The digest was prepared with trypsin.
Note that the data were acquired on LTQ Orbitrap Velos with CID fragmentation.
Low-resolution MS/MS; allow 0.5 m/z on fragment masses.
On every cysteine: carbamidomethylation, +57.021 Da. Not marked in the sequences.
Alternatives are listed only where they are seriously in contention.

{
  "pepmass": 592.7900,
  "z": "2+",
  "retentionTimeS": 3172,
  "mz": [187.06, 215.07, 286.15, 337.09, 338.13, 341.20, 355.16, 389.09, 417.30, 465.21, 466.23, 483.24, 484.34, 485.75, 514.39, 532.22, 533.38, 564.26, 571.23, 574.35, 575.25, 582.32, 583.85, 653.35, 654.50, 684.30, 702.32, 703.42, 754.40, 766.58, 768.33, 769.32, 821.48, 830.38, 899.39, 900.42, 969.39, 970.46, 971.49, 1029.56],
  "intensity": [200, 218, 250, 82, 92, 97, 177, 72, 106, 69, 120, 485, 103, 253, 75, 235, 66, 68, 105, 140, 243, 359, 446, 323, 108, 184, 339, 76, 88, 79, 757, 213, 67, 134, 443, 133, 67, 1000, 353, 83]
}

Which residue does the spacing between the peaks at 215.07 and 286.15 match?
Taking the difference yields 71.08, in agreement with alanine (A), residue mass 71.04.

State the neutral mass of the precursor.
(m/z − 1.00728) × 2 = 1183.565 Da.

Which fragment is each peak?
y3 +QAH (355.16) | y4 +Q (483.24) | y5 +V (582.32) | y6 +A (653.35) | y7 +D (768.33) | y8 +M (899.39) | y9 +A (970.46) | y9(2+) (485.75) | b2 +TL (215.07) | b3 +A (286.15) | b4 +M (417.30) | b5 +D (532.22) | b7 +AV (702.32) | b8 +Q (830.38) | b10 +QA (1029.56) | y3-18 (337.09) | y3-17 (338.13) | y4-18 (465.21) | y4-17 (466.23) | y5-18 (564.26) | b5-18 (514.39) | b7-18 (684.30) | a2 (187.06) | a4 (389.09) | a6 (575.25) | p-18(2+) (583.85) | y4 M+1 (484.34) | b5 M+1 (533.38) | y6 M+1 (654.50) | b7 M+1 (703.42) | y7 M+1 (769.32) | y8 M+1 (900.42) | y9 M+1 (971.49)

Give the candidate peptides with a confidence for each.
TLAMDAVQQAH
Certainty: almost certain
Other contenders: none in contention

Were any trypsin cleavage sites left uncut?
None were missed.

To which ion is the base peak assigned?
m/z 970.46, ion y9, the last 9 residues (AMDAVQQAH), charge 1+.

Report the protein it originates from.
Transketolase (tkt, Q1CVV7), residues 16 to 26.